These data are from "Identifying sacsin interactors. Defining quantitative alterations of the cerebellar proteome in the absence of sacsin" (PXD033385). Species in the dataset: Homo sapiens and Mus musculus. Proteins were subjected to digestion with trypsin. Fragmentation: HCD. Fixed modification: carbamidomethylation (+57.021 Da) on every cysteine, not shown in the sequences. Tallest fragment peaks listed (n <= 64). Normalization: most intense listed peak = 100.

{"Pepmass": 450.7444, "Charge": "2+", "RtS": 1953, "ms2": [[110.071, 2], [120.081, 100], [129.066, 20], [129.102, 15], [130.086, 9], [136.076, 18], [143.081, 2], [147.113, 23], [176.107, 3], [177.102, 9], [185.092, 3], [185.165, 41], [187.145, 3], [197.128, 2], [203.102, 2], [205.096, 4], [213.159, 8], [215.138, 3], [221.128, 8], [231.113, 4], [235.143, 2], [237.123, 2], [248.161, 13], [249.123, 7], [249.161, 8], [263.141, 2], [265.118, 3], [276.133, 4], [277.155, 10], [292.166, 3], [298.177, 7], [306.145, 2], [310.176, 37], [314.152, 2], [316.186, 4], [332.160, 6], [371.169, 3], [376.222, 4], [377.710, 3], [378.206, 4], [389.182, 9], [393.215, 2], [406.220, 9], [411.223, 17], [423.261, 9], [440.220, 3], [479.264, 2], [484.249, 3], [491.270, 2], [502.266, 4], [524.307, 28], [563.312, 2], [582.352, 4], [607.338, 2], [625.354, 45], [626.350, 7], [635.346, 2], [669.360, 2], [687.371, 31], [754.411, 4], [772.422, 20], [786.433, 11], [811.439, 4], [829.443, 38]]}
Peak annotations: 147.113 is y(1) +K | 310.176 is y(2) +Y | 423.261 is y(3) +I | 524.307 is y(4) +T | 625.354 is y(5) +T | 772.422 is y(6) +F | 829.443 is y(7) +G | 129.066 is b(2) +AG | 276.133 is b(3) +F | 129.102 is y(1)-18 | 130.086 is y(1)-17 | 292.166 is y(2)-18 | 607.338 is y(5)-18 | 754.411 is y(6)-18 | 377.710 is y(6)-18^2+ | 378.206 is y(6)-17^2+ | 811.439 is y(7)-18 | 406.220 is y(7)-18^2+ | 177.102 is GF-28 internal | 185.092 is TT-18 internal | 187.145 is TI-28 internal | 197.128 is TI-18 internal | 203.102 is TT internal | 205.096 is GF internal | 215.138 is TI internal | 221.128 is FT-28 internal | 231.113 is FT-18 internal | 249.123 is FT internal | 249.161 is IY-28 internal | 277.155 is IY internal | 298.177 is TTI-18 internal | 306.145 is GFT internal | 316.186 is TTI internal | 120.081 is imm. F | 136.076 is imm. Y
Candidate: AGFTTIYK (prob. 99%)
Mods: none | Theoretical neutral mass: 899.4753 Da | Share of listed intensity explained: 71% | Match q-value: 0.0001 | Neutral mass: 899.474 Da
Probably mixed in: IVYLYTK [z=2] - 213.159 is b(2) | 248.161 is y(2) | 376.222 is b(3) | 411.223 is y(3) | 687.371 is y(5) | 786.433 is y(6)